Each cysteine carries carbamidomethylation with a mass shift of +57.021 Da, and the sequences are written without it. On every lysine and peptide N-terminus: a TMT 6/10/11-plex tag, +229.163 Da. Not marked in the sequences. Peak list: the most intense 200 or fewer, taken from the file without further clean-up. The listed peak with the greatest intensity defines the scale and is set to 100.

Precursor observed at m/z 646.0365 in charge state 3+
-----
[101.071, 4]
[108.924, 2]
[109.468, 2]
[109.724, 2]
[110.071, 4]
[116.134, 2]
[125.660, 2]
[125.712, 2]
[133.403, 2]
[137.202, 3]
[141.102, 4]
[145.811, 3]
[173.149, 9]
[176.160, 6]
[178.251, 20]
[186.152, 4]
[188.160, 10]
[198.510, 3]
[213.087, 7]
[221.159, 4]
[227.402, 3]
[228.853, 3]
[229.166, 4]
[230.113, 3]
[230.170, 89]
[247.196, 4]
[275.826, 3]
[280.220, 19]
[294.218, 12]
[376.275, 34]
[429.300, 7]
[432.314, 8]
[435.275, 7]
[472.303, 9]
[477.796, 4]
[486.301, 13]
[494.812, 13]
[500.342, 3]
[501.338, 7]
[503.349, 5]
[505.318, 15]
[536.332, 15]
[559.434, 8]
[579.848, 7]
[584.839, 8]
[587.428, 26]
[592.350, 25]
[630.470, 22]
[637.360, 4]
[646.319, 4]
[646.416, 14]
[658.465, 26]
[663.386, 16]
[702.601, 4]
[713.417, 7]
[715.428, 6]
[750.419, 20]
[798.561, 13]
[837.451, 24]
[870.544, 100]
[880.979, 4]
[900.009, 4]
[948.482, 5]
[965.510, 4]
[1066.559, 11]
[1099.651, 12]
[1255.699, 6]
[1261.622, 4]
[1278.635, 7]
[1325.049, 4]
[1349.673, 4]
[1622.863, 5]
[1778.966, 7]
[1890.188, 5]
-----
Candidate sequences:
1. KAPDTQSSASEK (prob. 99%)
PTMs: only the fixed ones
Elemental formula: C74[13C]12H145N18[15N]3O28
Calculated monoisotopic mass: 1935.0882 Da
Precursor mass error: -0.3 ppm
Intensity explained: 64%
Protein match: rRNA-processing protein UTP23 homolog (UTP23, Q9BRU9)
Organism: Homo sapiens
Neutral mass: 1935.088 Da
Residues the ladder does not order: P3-D4
Annotation: imm(Q) (101.071); PD internal (213.087); TQ internal (230.113); tag ion (230.170); b1++ (294.218); y1 (376.275); b5++ (486.301); y2 (505.318); a1 (559.434); b7-H2O++ (584.839); b1 (587.428); y3 (592.350); a2 (630.470); b8++ (637.360); b2 (658.465); y4 (663.386); y5 (750.419); y6 (837.451); b4 (870.544); y7-NH3 (948.482); y7 (965.510); y8 (1066.559); b6 (1099.651); b8-H2O (1255.699); y10 (1278.635); y11 (1349.673)

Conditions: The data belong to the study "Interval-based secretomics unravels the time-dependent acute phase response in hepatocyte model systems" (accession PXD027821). The biological source of the sample is Homo sapiens. enzyme=trypsin. The mass spectrometer was Q Exactive.